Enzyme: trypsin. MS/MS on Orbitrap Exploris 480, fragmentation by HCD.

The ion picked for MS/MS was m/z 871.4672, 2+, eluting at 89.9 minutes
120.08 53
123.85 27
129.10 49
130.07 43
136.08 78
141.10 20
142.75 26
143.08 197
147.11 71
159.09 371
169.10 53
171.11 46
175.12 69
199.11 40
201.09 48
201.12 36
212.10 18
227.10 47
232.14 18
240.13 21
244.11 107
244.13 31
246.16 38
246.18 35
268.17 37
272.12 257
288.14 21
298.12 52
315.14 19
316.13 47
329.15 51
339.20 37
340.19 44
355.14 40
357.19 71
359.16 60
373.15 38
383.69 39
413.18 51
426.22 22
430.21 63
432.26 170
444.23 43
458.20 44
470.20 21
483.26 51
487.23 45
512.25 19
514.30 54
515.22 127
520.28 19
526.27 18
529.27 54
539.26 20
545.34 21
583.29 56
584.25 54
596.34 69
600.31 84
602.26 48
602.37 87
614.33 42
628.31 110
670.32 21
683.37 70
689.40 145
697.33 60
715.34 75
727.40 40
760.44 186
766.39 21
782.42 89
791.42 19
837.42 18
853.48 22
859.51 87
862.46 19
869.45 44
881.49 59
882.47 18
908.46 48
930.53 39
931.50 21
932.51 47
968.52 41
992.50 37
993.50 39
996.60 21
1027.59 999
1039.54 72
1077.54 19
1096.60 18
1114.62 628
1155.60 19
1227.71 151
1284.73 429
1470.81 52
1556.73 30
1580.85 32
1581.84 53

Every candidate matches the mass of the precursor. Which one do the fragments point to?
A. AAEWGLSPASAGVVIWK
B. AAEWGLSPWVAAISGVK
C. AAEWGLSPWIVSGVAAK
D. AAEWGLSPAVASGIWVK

D, sequence AAEWGLSPAVASGIWVK.

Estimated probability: 99%
Peaks accounted for: y1-H2O = 129.10, internal PA-CO = 141.10, b2 = 143.08, y1 = 147.11, immonium W = 159.09, internal PA = 169.10, internal GL = 171.11, internal AE = 201.09, internal LS = 201.12, internal WG = 244.11, a3 = 244.13, y2 = 246.18, internal PAV = 268.17, b3 = 272.12, internal EW-CO = 288.14, internal EW-H2O = 298.12, internal EW = 316.13, internal PAVA = 339.20, internal EWG-H2O = 355.14, internal WGL = 357.19, internal EWG = 373.15, a4 = 430.21, y3 = 432.26, internal WGLS = 444.23, b4 = 458.20, internal PAVASG = 483.26, y10 2+ = 514.30, y4 = 545.34, a6 = 600.31, y5 = 602.37, b6 = 628.31, y6 = 689.40, b7-H2O = 697.33, b7 = 715.34, y14-NH3 2+ = 727.40, y7 = 760.44, y15-H2O 2+ = 791.42, y8 = 859.51, p-H2O 2+ = 862.46, y10 = 1027.59, y11 = 1114.62, y12 = 1227.71, y13 = 1284.73, y14 = 1470.81, y15-H2O = 1581.84
Likely co-fragmented peptide: RSDPAPAAAAPAPEAGADPALPLIGHAPSMQNLFR/4 at m/z 870.20, with y1 = 175.12, b3 = 359.16, b8 = 766.39, b9 = 837.42, b10 = 908.46, y8 = 992.50